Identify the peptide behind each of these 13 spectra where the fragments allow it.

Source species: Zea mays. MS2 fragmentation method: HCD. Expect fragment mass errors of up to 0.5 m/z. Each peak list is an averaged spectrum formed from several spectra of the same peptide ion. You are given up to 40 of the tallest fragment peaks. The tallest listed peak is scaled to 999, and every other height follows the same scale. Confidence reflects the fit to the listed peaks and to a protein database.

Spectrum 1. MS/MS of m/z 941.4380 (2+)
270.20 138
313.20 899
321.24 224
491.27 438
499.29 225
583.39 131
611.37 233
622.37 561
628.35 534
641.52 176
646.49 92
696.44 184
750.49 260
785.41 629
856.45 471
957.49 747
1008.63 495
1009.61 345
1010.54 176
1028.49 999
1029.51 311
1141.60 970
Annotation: y9 at 1028.49, y10 at 1141.60, b3 at 313.20, y8 at 957.49, y6 at 785.41, y5 at 622.37, b5 at 628.35, b9-18 at 1008.63, y7 at 856.45, y4 at 491.27, b9-18+i at 1009.61, y9+i at 1029.51, b5-17 at 611.37, b4 at 499.29
Top hit: PNTWEILATAYMNDDK - 0.99
Explained intensity: 85%; Backbone bonds with an ion: 10 of 15; Residues the ladder does not order: P1-T3, N13-K16

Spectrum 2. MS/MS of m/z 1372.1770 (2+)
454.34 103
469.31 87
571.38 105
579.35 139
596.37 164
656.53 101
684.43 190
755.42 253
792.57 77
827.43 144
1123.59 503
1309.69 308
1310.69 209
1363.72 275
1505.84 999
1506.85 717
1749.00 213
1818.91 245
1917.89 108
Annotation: y14 at 1505.84, y14+i at 1506.85, y10 at 1123.59, y12 at 1309.69, b8 at 755.42, y17 at 1818.91, y12+i at 1310.69, b7 at 684.43, b6-17 at 596.37, y18 at 1917.89, a7 at 656.53
Top hit: NNEAALAAAVANQPVSVAINGEDMAFR - 0.90
Explained intensity: 77%; Backbone bonds with an ion: 7 of 26; Residues the ladder does not order: N1-A7, A11-Q13, P14-V15, S16-V17, A18-R27

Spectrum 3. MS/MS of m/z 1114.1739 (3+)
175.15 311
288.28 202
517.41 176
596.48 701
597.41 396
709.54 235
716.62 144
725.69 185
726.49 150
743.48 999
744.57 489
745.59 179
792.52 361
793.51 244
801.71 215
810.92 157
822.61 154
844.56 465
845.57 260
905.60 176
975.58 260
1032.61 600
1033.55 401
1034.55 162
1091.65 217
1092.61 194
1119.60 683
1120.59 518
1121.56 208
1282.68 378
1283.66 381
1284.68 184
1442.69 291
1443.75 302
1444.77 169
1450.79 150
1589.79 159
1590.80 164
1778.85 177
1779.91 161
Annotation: y6 at 743.48, y10 at 1119.60, y9 at 1032.61, y10+i at 1120.59, y6+i at 744.57, y7 at 844.56, y9+i at 1033.55, y11+i at 1283.66, y11 at 1282.68, y1 at 175.15, y12+i at 1443.75, y12 at 1442.69, y7+i at 845.57, y8 at 975.58, y4 at 517.41, y13+i at 1590.80, y13 at 1589.79, b15^2 at 810.92, b13 at 1450.79
Top hit: LGSPLSWDHITN[Deamidated]QIGMFC[Carbamidomethyl]YSGMTPEQVDR - 0.50; LGSPLSWDHITNQ[Deamidated]IGMFC[Carbamidomethyl]YSGMTPEQVDR - 0.40

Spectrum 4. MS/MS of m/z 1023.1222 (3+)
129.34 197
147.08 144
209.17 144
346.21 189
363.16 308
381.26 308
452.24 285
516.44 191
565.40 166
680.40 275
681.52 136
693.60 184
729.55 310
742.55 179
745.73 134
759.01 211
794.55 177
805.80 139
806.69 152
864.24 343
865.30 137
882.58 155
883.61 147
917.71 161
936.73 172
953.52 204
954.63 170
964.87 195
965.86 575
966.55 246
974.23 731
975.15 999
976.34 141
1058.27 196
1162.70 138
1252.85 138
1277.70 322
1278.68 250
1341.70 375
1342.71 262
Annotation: y12 at 1341.70, b17^2 at 864.24, b14^2 at 729.55, b3-18 or y6^2 at 363.16, b3 at 381.26, b4 at 452.24, b6 at 680.40, y12+i at 1342.71, b9 at 953.52, y20^2 at 1058.27, b5 at 565.40, b8 or y17-18^2 at 882.58, b16^2 at 806.69, y1 at 147.08, y15^2 at 805.80, b6+i at 681.52
Top hit: NEHALDMAAPVHGNPGDPNGSM[Oxidation]DDYSLVK - 0.90
Explained intensity: 38%; Backbone bonds with an ion: 9 of 28; Residues the ladder does not order: N1-H3, M7-A9, P10-N14, P15-G16, P18-V28

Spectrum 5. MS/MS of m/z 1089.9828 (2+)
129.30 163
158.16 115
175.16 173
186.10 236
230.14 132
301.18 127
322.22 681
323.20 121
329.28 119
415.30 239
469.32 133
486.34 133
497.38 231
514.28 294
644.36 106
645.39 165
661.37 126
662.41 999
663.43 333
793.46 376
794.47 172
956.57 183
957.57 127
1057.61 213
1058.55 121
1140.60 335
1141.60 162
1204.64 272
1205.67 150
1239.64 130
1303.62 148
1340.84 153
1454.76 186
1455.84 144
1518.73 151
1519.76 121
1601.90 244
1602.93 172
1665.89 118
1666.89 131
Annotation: y5 at 662.41, y2 at 322.22, y6 at 793.46, y5+i at 663.43, b5 at 514.28, y9 at 1204.64, b4 at 415.30, b2 at 186.10, b5-17 at 497.38, y8 at 1057.61, y7 at 956.57, y1 at 175.16, y6+i at 794.47, y5-17 at 645.39, y12 at 1518.73, y9+i at 1205.67, y10 at 1303.62, a5 at 486.34, y13+i at 1666.89, y7+i at 957.57, b3 at 301.18, b6 at 661.37, y8+i at 1058.55, y12+i at 1519.76, y13 at 1665.89, a2 or y1-17 at 158.16, b6-17 or y5-18 at 644.36
Top hit: NADNVFNTVM[Oxidation]TYMPQDFR - 0.99
Explained intensity: 74%; Backbone bonds with an ion: 13 of 17; Residues the ladder does not order: N1-A2, N7-T8, P14-D16

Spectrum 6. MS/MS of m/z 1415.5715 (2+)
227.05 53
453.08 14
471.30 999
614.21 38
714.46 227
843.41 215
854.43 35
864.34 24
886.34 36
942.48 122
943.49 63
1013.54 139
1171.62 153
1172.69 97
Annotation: y4 at 471.30, y7 at 714.46, y8 at 843.41, y12 at 1171.62, y10 at 1013.54, y9 at 942.48, y12+i at 1172.69, y9+i at 943.49, y18^2 at 864.34
Top hit: M[Oxidation]SSSS[Phospho]DPEADAEPTSASAAVEGADPAQR - 0.20; M[Oxidation]S[Phospho]SSSDPEADAEPTSASAAVEGADPAQR - 0.15; M[Oxidation]SSS[Phospho]SDPEADAEPTSASAAVEGADPAQR - 0.15; M[Oxidation]SS[Phospho]SSDPEADAEPTSASAAVEGADPAQR - 0.15

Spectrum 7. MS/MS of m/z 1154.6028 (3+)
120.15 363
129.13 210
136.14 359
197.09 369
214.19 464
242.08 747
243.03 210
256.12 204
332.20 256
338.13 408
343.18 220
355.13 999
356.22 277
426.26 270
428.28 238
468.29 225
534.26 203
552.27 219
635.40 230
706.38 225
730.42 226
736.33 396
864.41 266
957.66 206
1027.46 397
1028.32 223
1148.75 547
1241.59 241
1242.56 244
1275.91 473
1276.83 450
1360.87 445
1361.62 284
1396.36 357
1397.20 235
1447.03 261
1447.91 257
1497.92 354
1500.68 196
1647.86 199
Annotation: b3 at 355.13, b2 at 242.08, parent-18^3 at 1148.75, y23^2 at 1275.91, a2 at 214.19, y25^2 at 1360.87, b3-17 at 338.13, y7 at 736.33, immonium F at 120.15, immonium Y at 136.14, y26^2 at 1396.36, y28^2 at 1497.92, b3+i at 356.22, y27^2 at 1447.03, y3 at 332.20, y11 at 1242.56, b4 at 468.29, b5-17 at 552.27, y1-18 or y2-18^2 at 129.13, y14 at 1647.86, y13 at 1500.68
Top hit: QLLLTTAGLGEYISGAILFEETLYQ[Deamidated]STTDGKK - 0.45; Q[Deamidated]LLLTTAGLGEYISGAILFEETLYQSTTDGKK - 0.40

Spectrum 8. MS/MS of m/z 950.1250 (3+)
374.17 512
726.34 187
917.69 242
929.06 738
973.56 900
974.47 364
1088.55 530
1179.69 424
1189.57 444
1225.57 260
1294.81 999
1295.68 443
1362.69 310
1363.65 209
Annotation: y22^2 at 1294.81, y8 at 973.56, y9 at 1088.55, b3 at 374.17, y20-18^2 at 1179.69, y8+i at 974.47, y11 at 1362.69, y10 at 1225.57, y11+i at 1363.65
Top hit: LM[Oxidation]IVSDLDHTMVDHHDEENLSLLR - 0.80; LMIVSDLDHTM[Oxidation]VDHHDEENLSLLR - 0.10
Protein match: Sucrose-phosphatase 1 (SPP1, Q9FQ11); Species: Zea mays

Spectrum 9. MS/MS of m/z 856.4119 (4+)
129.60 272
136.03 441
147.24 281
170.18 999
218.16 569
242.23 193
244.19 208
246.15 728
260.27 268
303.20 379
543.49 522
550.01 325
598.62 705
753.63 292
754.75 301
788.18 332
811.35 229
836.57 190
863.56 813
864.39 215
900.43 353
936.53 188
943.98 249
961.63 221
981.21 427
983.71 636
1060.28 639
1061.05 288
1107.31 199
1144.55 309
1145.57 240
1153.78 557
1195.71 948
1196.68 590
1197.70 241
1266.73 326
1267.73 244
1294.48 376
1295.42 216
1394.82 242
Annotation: y10 at 1195.71, y22^3 at 863.56, b2 at 246.15, y10^2 at 598.62, y27^3 at 1060.28, y10+i at 1196.68, a2 at 218.16, immonium Y at 136.03, b3 at 303.20, y22^2 at 1294.48, y20^3 at 788.18, y11 at 1266.73, y9^2 at 550.01, y13^2 at 754.75, y1 at 147.24, y2 at 260.27, y24^3 at 943.98, y11+i at 1267.73, y12 at 1394.82, y14^2 at 811.35, y8 at 961.63, y2-18 at 242.23, b7 at 836.57
Top hit: NMGYQNQPEHEQFAQLLQAPHEEAQMIIK - 0.99
Explained intensity: 61%; Backbone bonds with an ion: 14 of 28; Residues the ladder does not order: N1-M2, Y4-Q5, N6-Q7, P8-E9, H10-Q15, E22-I27

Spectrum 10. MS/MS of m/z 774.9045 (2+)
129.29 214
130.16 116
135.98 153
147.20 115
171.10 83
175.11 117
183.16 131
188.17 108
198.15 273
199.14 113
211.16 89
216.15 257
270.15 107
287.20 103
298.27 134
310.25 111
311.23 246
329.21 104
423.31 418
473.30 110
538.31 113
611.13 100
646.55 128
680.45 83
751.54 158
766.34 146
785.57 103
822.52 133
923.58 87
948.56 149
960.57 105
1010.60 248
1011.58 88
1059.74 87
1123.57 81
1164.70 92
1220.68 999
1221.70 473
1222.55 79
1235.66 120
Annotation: y12 at 1220.68, y12+i at 1221.70, y3 at 423.31, b2-18 at 198.15, b2 at 216.15, y10 at 1010.60, b3-18 at 311.23, y7 at 751.54, y8 at 822.52, y1 at 175.11, y4 at 538.31, a2 at 188.17, b3 at 329.21, y12^2 at 611.13, y9 or b10-17 at 923.58, y6 at 680.45, y11 at 1123.57
Top hit: NTIPLSTAAAAN[Deamidated]FTR - 0.99
Explained intensity: 60%; Backbone bonds with an ion: 10 of 14; Residues the ladder does not order: N1-T2, S6-T7, F13-T14

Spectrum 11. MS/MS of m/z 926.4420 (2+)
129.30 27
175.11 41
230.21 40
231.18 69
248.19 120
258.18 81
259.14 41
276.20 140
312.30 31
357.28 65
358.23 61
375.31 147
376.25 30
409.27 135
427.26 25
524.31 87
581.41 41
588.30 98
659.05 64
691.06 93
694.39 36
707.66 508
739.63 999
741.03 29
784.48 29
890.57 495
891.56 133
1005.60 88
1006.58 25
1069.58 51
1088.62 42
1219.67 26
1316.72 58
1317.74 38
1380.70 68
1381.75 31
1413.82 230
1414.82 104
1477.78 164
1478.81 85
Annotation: y13^2 at 739.63, y8 at 890.57, y13 at 1477.78, b3 at 375.31, b2 at 276.20, y3 at 409.27, y8+i at 891.56, a2 at 248.19, y12^2 at 691.06, y9 at 1005.60, y4 at 524.31, y13+i at 1478.81, b2-18 at 258.18, y12 at 1380.70, b3-18 at 357.28, y1 at 175.11, y5 at 581.41, y6 at 694.39, y12+i at 1381.75, b3+i at 376.25, y9+i at 1006.58
Top hit: QFVPPMM[Oxidation]DPVLGDYAR - 0.90; QFVPPM[Oxidation]MDPVLGDYAR - 0.05
Explained intensity: 66%; Backbone bonds with an ion: 10 of 15; Residues the ladder does not order: Q1-F2, P5-M7, P9-V10, Y14-A15

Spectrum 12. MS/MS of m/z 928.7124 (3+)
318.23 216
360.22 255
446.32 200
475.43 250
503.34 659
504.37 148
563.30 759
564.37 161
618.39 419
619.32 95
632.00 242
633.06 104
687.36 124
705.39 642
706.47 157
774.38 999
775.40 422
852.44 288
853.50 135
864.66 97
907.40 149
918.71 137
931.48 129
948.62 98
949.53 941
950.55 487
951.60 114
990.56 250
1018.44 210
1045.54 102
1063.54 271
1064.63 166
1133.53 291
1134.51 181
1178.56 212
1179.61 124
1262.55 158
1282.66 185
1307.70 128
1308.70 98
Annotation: b6 at 774.38, y11 at 949.53, b4 at 563.30, y7 at 503.34, y9 at 705.39, y11+i at 950.55, b6+i at 775.40, y8 at 618.39, b9 at 1133.53, y10 at 852.44, y12 at 1063.54, y11^2 at 475.43, b10^2 at 632.00, y4 at 318.23, y13 at 1178.56, b8 at 1018.44, y6 at 446.32, b9+i at 1134.51, y12+i at 1064.63, b4+i at 564.37, b10 or b24^2 at 1262.55, y9+i at 706.47, y7+i at 504.37, b16^2 at 918.71, y10+i at 853.50, y11-18 at 931.48, y14 at 1307.70, y13+i at 1179.61, y9-18 at 687.36, y12-18 at 1045.54, y14+i at 1308.70, y20-18^2 at 948.62, y8+i at 619.32
Top hit: [Acetyl]-MHHDPNPFDEGSAEDNPFSN[Deamidated]GGAGGGK - 0.99
Explained intensity: 89%; Backbone bonds with an ion: 15 of 26; Residues the ladder does not order: M1-D4, P5-N6, P7-F8, G11-A13, G22-A23, G24-K27

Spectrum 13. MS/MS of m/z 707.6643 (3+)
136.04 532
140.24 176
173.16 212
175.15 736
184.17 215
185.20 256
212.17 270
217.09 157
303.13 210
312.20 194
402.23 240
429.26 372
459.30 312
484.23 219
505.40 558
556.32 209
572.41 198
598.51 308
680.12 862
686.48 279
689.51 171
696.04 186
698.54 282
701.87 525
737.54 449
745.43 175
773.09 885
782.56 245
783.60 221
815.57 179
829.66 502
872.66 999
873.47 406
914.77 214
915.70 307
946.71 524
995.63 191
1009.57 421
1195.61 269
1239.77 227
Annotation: y7 or y15^2 at 872.66, y13^2 at 773.09, y11^2 at 680.12, y1 at 175.15, y8^2 at 505.40, immonium Y at 136.04, parent-18^3 at 701.87, y16^2 at 946.71, y14^2 at 829.66, y12^2 at 737.54, y8 at 1009.57, y3 at 459.30, y10^2 at 598.51, y5 at 686.48, b2-18 at 212.17, y10 at 1195.61, y4 at 572.41, y2 at 312.20, y6 at 815.57, b7-18 at 745.43
Top hit: QTFSLADYGEHGENLFHR - 0.99
Explained intensity: 66%; Backbone bonds with an ion: 13 of 17; Residues the ladder does not order: Q1-T2, F3-S4, G9-E10, H11-G12